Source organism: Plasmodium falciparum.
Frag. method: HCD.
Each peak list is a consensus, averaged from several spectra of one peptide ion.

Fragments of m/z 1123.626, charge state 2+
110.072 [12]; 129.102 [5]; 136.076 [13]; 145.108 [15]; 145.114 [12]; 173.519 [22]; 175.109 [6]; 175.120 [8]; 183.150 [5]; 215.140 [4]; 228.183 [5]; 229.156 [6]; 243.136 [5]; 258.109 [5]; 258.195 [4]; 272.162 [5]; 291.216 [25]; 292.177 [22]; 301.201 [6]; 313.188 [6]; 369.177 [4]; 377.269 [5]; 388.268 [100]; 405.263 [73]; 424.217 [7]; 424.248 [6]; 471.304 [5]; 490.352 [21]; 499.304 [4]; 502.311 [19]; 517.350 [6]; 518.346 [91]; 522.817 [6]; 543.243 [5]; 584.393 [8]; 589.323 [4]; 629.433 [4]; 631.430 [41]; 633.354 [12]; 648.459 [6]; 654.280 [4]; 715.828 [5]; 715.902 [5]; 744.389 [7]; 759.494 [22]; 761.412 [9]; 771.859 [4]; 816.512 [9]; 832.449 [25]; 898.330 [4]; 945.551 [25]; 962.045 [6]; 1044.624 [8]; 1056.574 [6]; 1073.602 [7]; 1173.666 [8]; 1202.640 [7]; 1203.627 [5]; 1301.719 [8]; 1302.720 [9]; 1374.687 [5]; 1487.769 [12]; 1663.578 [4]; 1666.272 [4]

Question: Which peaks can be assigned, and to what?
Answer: 291.216 is y1; 388.268 is y2; 502.311 is y3; 633.354 is y4; 761.412 is y5; 832.449 is y6; 1073.602 is y8; 1202.640 is y9; 1487.769 is y12; 744.389 is y12++; 292.177 is b1; 405.263 is b2; 518.346 is b3; 631.430 is b4; 759.494 is b5; 816.512 is b6; 945.551 is b7; 1044.624 is b8; 1173.666 is b9; 1301.719 is b10; 1056.574 is y8-NH3; 377.269 is a2; 490.352 is a3; 258.109 is internal EQ; 313.188 is internal QIA; 145.108 is whole tag; 1203.627 is y9 M+1; 1302.720 is b10 M+1

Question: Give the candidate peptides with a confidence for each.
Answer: [+144.1021]-FLILQGEVEQIAQMNPK[+144.1021], probability 0.99

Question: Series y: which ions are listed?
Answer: y1, y2, y3, y4, y5, y6, y8, y9 and y12.

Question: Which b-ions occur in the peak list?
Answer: b1, b2, b3, b4, b5, b6, b7, b8, b9 and b10.

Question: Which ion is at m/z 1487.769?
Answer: The peak at m/z 1487.769 belongs to y12, i.e. the last 12 residues (GEVEQIAQMNPK), charge 1+.